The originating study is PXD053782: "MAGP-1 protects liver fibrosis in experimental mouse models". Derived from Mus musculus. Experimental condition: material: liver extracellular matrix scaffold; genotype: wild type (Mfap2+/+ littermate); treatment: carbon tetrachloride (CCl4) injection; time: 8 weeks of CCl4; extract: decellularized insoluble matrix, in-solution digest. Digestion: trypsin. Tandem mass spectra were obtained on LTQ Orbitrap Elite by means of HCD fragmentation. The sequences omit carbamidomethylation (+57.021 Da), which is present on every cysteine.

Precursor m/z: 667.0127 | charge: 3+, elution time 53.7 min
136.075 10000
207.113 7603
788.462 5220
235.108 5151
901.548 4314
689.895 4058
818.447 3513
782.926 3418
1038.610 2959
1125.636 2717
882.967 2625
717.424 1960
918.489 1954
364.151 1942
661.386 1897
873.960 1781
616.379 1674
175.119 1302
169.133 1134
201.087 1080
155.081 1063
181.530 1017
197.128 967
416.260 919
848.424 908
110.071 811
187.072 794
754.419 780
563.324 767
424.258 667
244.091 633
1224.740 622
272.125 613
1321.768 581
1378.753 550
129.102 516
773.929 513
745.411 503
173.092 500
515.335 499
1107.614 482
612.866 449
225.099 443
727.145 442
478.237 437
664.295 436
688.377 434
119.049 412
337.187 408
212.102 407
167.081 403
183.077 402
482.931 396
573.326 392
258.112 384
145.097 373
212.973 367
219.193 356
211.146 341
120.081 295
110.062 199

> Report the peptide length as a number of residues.
It has 19 residues.

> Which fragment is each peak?
175.12 is y1; 416.26 is y3; 515.34 is y4; 616.38 is y5; 717.42 is y6; 788.46 is y7; 901.55 is y8; 1038.61 is y9; 1125.64 is y10; 563.32 is y10^2+; 612.87 is y11^2+; 1321.77 is y12; 661.39 is y12^2+; 689.90 is y13^2+; 754.42 is y14^2+; 782.93 is y15^2+; 818.45 is y16^2+; 882.97 is y17^2+; 918.49 is y18^2+; 235.11 is b2; 364.15 is b3; 1107.61 is y10-H2O; 745.41 is y14-H2O^2+; 773.93 is y15-H2O^2+; 873.96 is y17-H2O^2+; 207.11 is a2; 145.10 is int(AT-CO); 155.08 is int(GP); 169.13 is int(PV-CO); 173.09 is int(AT); 183.08 is int(AE-H2O); 187.07 is int(GE); 197.13 is int(PV); 201.09 is int(AE); 225.10 is int(SH); 272.13 is int(AEA); 110.07 is imm H; 136.08 is imm Y

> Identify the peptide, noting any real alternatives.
{"YAEAGEGPVSHLATTVLQR": "99%"}

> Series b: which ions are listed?
b2 and b3.

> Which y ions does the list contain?
y1, y3, y4, y5, y6, y7, y8, y9, y10, y11, y12, y13, y14, y15, y16, y17 and y18.

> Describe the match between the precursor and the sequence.
The error is -0.4 ppm relative to the theoretical m/z of 667.0130.

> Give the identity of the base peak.
The identity of the m/z 136.075 peak is imm Y: the immonium ion of tyrosine.